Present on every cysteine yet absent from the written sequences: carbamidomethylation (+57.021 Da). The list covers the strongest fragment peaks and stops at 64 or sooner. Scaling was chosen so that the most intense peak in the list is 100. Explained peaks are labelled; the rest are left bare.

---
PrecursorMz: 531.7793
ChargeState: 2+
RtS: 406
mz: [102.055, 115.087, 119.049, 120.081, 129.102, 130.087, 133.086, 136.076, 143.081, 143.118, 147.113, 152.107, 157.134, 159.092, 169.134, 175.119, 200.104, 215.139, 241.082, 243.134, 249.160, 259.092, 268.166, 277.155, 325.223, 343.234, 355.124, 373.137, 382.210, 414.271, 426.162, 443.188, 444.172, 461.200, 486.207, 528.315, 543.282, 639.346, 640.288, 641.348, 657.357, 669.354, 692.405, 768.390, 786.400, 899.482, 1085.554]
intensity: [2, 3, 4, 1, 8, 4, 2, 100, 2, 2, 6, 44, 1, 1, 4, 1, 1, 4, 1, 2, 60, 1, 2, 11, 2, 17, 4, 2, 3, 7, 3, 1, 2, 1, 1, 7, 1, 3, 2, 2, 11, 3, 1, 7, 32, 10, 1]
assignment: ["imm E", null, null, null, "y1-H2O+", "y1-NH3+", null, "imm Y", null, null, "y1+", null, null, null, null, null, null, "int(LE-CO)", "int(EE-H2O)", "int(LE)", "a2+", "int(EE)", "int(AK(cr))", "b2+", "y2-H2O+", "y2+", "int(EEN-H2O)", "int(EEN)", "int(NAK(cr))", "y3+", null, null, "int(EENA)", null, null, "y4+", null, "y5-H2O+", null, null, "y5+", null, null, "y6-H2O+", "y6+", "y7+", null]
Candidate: YLEENAK(cr)K (0.99)
Molecular formula: C48H75N11O16
Calculated mass: 1061.5393 Da
Precursor error: +4.4 ppm
Intensity explained: 79%
Bond coverage: 7 of 7
Protein match: FKBP-type 22 kDa peptidyl-prolyl cis-trans isomerase (fklB, P0A9L3)
Position in protein: 87-94
Measured neutral mass: 1061.544 Da
Order not fixed by the main ion series: none

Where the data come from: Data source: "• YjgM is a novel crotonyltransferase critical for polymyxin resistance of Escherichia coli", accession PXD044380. Sampled organism(s): Escherichia coli. Conditions of this sample: material: whole-cell protein; genotype: wild type; extract: crotonyl-lysine peptide enrichment. Protein digestion was performed with trypsin. Instrument used: Q Exactive. Fragmentation used: HCD.